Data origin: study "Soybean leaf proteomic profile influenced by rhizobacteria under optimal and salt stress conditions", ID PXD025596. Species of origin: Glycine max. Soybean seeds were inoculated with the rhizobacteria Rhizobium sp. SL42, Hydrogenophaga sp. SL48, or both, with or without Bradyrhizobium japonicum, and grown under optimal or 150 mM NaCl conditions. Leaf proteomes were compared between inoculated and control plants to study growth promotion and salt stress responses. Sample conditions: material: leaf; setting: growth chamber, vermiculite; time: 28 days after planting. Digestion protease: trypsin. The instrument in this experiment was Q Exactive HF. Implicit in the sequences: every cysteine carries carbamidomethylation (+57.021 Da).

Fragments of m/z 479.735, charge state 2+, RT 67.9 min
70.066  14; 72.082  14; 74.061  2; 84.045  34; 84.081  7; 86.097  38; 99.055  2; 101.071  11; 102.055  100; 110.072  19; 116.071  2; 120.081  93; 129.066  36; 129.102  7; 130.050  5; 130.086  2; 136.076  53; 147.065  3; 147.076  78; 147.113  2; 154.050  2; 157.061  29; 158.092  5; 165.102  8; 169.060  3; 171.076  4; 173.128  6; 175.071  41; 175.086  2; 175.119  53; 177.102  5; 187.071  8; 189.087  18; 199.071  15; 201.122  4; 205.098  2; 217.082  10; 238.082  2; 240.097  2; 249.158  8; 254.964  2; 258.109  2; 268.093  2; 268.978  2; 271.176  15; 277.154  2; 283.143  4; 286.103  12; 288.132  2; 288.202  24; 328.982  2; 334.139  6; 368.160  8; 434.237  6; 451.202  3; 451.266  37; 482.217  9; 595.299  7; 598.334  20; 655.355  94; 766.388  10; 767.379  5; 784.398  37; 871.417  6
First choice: SSEGFYIR
Match confidence: near certain
PTMs: none; Formula: C43H63N11O14; Measured neutral mass: 957.455 Da
Matched peaks:
84.045: E-H2O immonium
86.097: L/I immonium
102.055: E immonium
120.081: F immonium
136.076: Y immonium
147.076: a2
157.061: b2-H2O
158.092: y1-NH3
169.060: int EG-H2O
175.071: b2
175.119: y1
177.102: int GF-CO
187.071: int EG
189.087: int SE-CO
199.071: int SE-H2O
205.098: int GF
217.082: int SE
249.158: int YI-CO
271.176: y2-NH3
277.154: int YI
286.103: b3-H2O
288.202: y2
334.139: int EGF
368.160: int GFY
434.237: y3-NH3
451.266: y3
598.334: y4
655.355: y5
766.388: y6-H2O
784.398: y6